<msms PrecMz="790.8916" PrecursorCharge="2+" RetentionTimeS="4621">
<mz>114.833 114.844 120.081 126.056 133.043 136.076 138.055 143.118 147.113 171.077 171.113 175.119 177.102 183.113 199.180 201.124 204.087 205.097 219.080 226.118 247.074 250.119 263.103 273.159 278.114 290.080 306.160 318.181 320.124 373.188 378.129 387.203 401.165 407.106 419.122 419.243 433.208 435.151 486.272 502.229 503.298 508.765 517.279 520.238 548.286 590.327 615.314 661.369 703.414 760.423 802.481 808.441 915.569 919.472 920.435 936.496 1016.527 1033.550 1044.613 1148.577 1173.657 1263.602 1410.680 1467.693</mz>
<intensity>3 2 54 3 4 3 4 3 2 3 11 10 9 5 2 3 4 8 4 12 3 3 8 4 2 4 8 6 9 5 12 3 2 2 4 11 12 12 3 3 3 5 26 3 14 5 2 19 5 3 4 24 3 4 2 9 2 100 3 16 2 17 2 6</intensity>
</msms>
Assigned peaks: y1 (175.119), y2 (306.160), y3 (419.243), y4 (548.286), y5 (661.369), y6 (808.441), y7 (936.496), y8 (1033.550), y8²⁺ (517.279), y9 (1148.577), y10 (1263.602), y11 (1410.680), y12 (1467.693), b2 (171.113), b3 (318.181), b4 (433.208), y7-NH3 (919.472), y8-NH3 (1016.527), y8-NH3²⁺ (508.765), a2 (143.118), int. GF-CO (177.102), int. GF (205.097), int. PQ (226.118), int. FD (263.103), int. GFD (320.124), int. PQF (373.188), int. FDD (378.129), int. GFDD (435.151), int. PQFI (486.272), int. PQFIE (615.314), F immonium (120.081)
Match: LGFDDPQFIELMR (high)
Modifications: none
Elemental formula: C72H109N17O21S
Error: -1.1 ppm
Explained intensity: 81%
Cleavages seen: 12 of 12
Neutral mass: 1579.769 Da

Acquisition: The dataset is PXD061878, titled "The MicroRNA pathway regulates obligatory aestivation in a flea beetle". Species sampled: Psylliodes chrysocephalus. The sample: material: whole body, adult females (pool of 4). The digesting enzyme was trypsin. The spectra come from Q Exactive, and fragmentation was by HCD.